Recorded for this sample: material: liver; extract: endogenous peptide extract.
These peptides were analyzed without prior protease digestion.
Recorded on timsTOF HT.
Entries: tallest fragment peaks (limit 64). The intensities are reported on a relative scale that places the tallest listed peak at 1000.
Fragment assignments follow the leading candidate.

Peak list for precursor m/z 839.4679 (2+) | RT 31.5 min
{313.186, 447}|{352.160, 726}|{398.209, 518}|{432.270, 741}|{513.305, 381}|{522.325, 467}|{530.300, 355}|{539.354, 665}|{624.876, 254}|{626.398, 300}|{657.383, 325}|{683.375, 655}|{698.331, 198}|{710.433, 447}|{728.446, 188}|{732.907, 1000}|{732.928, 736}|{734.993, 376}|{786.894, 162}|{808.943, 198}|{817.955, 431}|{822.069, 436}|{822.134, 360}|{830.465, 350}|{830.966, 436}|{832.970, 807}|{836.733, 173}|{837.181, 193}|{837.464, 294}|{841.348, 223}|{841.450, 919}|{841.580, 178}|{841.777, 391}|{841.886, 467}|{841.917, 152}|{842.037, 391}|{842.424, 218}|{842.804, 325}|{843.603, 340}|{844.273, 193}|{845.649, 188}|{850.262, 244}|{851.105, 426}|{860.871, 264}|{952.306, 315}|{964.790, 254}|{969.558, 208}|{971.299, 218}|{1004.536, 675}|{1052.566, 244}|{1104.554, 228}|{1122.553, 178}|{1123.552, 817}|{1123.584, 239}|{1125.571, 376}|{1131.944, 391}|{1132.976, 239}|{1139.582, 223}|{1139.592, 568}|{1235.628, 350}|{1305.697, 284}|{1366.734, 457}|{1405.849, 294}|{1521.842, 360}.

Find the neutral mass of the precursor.
1676.921 Da. Working: subtract the proton mass 1.00728 from the m/z, then multiply by 2.

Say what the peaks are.
- y3 +TRR, 432.270
- y6 +YLE, 837.464
- y8 +TN, 1052.566
- y9 +S, 1139.582
- y11(2+) +LL, 683.375
- y12(2+) +V, 732.907
- b3 +NVV, 313.186
- b5 +LL, 539.354
- b6 +S, 626.398
- b9 +TNY, 1004.536
- y9-NH3, 1122.553
- y10-NH3, 1235.628
- b5-NH3, 522.325
- parent-H2O(2+), 830.465
- parent-NH3(2+), 830.966

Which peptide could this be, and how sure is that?
NVVLLSTNYLETRR, 99%

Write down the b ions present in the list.
b3, b5, b6 and b9.

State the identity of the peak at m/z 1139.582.
The peak at m/z 1139.582 is the ion y9, which here means the last 9 residues (STNYLETRR), charge 1+.